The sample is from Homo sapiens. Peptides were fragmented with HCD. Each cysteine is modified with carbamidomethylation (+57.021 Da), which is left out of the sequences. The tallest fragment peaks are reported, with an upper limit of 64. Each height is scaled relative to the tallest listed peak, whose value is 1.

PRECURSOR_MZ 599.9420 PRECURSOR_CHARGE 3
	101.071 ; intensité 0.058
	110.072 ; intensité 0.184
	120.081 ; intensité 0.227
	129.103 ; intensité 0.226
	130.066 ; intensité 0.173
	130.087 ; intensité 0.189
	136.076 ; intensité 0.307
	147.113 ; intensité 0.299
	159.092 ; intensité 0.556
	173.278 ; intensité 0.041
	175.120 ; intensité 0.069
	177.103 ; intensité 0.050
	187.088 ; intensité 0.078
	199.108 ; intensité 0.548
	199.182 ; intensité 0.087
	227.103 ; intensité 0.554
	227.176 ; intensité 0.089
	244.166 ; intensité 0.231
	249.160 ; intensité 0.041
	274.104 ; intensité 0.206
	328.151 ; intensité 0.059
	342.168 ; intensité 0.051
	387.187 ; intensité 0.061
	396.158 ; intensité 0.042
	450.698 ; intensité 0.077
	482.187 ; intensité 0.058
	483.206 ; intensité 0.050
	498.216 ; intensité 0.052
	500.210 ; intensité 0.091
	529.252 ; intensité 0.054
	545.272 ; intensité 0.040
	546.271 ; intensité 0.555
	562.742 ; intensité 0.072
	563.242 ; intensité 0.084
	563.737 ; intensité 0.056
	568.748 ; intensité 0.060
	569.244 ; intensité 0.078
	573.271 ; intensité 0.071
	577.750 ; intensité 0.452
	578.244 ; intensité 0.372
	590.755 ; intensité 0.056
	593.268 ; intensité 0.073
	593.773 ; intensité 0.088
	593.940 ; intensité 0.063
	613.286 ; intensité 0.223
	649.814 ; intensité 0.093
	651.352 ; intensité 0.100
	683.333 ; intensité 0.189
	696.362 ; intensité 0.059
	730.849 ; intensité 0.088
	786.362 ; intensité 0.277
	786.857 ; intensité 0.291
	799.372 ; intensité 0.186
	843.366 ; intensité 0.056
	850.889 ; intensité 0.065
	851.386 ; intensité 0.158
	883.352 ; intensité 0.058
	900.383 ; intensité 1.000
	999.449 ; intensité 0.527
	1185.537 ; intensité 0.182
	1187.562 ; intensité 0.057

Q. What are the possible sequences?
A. PETGDLWVGCHPNGMK (0.99)

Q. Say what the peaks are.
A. y1 = 147.113, y5 = 546.271, y6 = 683.333, y6++ = 342.168, y7 = 843.366, y8 = 900.383, y8++ = 450.698, y9 = 999.449, y10 = 1185.537, y10++ = 593.268, y11++ = 649.814, y14++ = 786.362, y15++ = 850.889, b2 = 227.103, b3 = 328.151, b6 = 613.286, b7 = 799.372, y1-H2O = 129.103, y1-NH3 = 130.087, y5-NH3 = 529.252, y8-NH3 = 883.352, b5-H2O = 482.187, a2 = 199.108, p-H2O+++ = 593.940, TGD internal = 274.104, TGDL internal = 387.187, imm. H = 110.072, imm. W = 159.092, y10++ M+1 = 593.773, y14++ M+1 = 786.857

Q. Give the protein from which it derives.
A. Serum paraoxonase/arylesterase 1 (PON1, P27169), residues 275 to 290.

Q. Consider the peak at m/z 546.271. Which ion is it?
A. Ion: y5. m/z: 546.271. Corresponds to the last 5 residues (PNGMK), charge 1+.

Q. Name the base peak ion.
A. Peak m/z 900.383 -> y8: the last 8 residues (GCHPNGMK), charge 1+.